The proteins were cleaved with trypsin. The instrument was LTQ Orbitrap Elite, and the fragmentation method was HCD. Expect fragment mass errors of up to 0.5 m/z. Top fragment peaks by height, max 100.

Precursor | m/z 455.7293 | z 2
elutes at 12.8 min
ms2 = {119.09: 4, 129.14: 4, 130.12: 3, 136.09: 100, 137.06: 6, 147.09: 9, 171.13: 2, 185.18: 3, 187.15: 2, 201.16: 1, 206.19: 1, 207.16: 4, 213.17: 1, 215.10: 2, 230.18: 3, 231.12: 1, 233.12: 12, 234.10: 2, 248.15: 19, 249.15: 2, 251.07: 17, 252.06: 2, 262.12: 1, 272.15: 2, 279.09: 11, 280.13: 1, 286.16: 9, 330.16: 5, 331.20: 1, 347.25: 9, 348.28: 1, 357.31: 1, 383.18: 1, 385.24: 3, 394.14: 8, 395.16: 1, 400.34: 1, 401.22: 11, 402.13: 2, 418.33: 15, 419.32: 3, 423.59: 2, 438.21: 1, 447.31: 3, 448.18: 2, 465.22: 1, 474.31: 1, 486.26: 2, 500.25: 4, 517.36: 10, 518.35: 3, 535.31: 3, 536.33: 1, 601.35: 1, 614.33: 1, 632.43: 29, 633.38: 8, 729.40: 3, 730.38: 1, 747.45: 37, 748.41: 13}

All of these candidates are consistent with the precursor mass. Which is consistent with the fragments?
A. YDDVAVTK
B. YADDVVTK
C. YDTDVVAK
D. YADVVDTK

Answer: A
Count of matched b and y ions: 9 for A, 5 for B, 4 for C and 3 for D.

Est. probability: 0.99
Peak assignments: 129.14 [y1-18], 147.09 [y1], 230.18 [y2-18], 248.15 [y2], 251.07 [a2], 279.09 [b2], 330.16 [y3-17], 347.25 [y3], 394.14 [b3], 395.16 [b3+i], 401.22 [y4-17], 402.13 [y4-17+i], 418.33 [y4], 419.32 [y4+i], 500.25 [y5-17], 517.36 [y5], 518.35 [y5+i], 632.43 [y6], 633.38 [y6+i], 729.40 [y7-18], 747.45 [y7], 748.41 [y7+i]